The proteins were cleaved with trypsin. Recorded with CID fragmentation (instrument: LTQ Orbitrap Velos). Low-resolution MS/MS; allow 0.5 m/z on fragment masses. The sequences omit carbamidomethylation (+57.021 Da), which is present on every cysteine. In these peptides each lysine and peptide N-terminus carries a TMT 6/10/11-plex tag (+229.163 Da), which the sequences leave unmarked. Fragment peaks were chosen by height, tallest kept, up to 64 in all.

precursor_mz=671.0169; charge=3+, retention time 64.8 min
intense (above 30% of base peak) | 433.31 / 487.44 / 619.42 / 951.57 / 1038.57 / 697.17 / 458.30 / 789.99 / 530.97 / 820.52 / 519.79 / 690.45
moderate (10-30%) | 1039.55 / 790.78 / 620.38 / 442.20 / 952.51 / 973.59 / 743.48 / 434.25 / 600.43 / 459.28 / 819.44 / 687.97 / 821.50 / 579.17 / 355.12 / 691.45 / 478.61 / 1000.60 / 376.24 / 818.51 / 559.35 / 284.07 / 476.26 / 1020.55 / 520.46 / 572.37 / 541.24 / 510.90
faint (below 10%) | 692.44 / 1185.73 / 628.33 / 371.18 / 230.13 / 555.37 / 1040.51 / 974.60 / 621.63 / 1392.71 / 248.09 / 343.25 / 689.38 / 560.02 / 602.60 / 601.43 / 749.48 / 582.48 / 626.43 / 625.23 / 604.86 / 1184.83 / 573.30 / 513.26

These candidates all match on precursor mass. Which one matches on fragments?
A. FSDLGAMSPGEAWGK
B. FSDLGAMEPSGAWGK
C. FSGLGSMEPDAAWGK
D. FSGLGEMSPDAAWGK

Candidate A, FSDLGAMSPGEAWGK.

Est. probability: 0.99
Peak assignments: y1 = 376.24, y2 = 433.31, y3 = 619.42, y4 = 690.45, y5 = 819.44, y7 = 973.59, y7^2+ = 487.44, y8^2+ = 530.97, b5 = 749.48, b6 = 820.52, b7 = 951.57, b7^2+ = 476.26, b8 = 1038.57, b8^2+ = 519.79, b12 = 1392.71, b12^2+ = 697.17, b13^2+ = 789.99, b8-18 = 1020.55, b8-18^2+ = 510.90, b9-18^2+ = 559.35, b12-18^2+ = 687.97, y2 isotope = 434.25, y3 isotope = 620.38, y4 isotope = 691.45, b6 isotope = 821.50, b7 isotope = 952.51, y7 isotope = 974.60, b8 isotope = 1039.55